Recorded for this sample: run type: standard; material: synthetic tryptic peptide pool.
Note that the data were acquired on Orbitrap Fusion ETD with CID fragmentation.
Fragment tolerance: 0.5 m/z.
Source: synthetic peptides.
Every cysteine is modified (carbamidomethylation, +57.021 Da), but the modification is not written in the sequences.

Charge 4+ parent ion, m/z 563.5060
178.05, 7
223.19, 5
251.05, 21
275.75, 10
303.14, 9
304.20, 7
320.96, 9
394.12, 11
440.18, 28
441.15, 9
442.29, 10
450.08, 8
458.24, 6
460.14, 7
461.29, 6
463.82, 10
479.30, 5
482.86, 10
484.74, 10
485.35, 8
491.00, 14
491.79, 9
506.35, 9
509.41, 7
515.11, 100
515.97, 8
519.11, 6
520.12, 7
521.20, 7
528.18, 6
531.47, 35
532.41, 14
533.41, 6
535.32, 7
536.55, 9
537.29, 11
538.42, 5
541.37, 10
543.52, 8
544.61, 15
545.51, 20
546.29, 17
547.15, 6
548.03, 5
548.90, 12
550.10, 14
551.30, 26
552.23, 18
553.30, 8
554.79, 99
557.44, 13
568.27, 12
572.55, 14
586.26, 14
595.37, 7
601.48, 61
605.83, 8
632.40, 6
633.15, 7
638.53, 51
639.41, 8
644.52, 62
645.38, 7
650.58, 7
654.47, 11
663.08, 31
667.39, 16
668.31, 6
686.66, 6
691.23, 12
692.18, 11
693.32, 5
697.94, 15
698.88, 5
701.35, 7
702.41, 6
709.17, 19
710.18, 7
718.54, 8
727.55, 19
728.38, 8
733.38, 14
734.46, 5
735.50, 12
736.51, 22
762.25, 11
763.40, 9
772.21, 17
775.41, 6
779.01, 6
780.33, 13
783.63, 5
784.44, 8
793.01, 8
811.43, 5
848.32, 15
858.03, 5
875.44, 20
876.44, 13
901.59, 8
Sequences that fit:
#1 CCESGDAFNNKSTLVQHQR (almost certain)
PTMs: only the fixed ones; Calculated monoisotopic mass: 2249.9906 Da; Error: +1.9 ppm; Intensity explained: 35%; Cleavages seen: 11 of 18; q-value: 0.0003
Peaks accounted for: y2 303.14, b2 320.96, y3 440.18, y3 isotope 441.15, b3 450.08, y13^3+ 515.11, b4-18 519.11, y9^2+ 548.90, y4 568.27, y16^3+ 601.48, y10^2+ 605.83, y17^3+ 644.52, y11^2+ 663.08, y5 667.39, y5 isotope 668.31, b6-18 691.23, b6 709.17, b6 isotope 710.18, y12^2+ or b13^2+ 736.51, y13^2+ 772.21, y6 or b7 780.33, b14^2+ 793.01, y15^2+ 858.03, y16^2+ 901.59